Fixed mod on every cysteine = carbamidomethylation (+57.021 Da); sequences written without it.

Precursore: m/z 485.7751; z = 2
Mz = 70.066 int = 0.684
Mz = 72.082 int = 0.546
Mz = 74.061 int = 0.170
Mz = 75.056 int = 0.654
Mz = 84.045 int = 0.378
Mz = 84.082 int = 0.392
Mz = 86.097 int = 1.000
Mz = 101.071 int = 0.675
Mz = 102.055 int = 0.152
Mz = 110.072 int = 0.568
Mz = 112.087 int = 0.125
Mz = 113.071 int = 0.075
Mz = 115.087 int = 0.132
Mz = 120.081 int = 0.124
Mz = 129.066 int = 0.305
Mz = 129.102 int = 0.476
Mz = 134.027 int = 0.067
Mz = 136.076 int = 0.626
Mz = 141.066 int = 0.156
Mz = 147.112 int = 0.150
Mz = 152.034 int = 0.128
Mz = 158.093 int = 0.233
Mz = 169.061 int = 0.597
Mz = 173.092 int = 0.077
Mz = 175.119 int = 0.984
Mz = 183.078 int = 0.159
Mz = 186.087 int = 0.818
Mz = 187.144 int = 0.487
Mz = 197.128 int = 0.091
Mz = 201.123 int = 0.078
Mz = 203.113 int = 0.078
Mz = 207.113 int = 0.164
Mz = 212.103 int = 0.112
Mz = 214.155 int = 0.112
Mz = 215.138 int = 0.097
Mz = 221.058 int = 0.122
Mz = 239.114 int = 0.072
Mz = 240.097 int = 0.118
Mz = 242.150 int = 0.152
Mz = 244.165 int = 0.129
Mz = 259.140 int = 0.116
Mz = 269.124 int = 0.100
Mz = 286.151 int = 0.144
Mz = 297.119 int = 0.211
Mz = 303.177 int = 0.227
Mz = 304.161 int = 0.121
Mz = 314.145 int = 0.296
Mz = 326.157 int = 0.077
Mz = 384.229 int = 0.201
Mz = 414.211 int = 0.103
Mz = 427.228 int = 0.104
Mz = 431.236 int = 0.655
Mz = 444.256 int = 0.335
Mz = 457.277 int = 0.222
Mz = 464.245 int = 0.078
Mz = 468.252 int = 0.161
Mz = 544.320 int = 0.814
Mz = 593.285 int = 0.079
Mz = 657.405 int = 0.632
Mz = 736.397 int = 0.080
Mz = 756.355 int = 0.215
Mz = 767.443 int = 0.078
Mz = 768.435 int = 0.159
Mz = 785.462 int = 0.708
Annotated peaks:
* 175.12 = y1 +R
* 303.18 = y2 +Q
* 431.24 = y3 +Q
* 544.32 = y4 +I
* 657.41 = y5 +L
* 785.46 = y6 +Q
* 186.09 = b2 +GQ
* 314.15 = b3 +Q
* 427.23 = b4 +L
* 414.21 = y3-NH3
* 768.44 = y6-NH3
* 169.06 = b2-NH3
* 297.12 = b3-NH3
* 158.09 = a2
* 286.15 = a3
* 214.16 = internal QL-CO
* 242.15 = internal QL
* 84.05 = imm Q-NH3
* 86.10 = imm L/I
* 101.07 = imm Q
* 112.09 = imm R-NH3
Rank 1: GQQLIQQR, 0.99
Share of listed intensity explained: 50%
From protein: Transcriptional regulator, AfsR/DnrI/RedD family (MXAN_7321, Q1CVY9)
Protein positions: 522-529

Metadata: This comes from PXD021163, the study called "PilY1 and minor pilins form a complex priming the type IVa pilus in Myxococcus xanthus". Sample species: Myxococcus xanthus DK 1622. Sample details: strain: DK1622 derivative. Proteins were subjected to digestion with trypsin. The instrument was Q Exactive.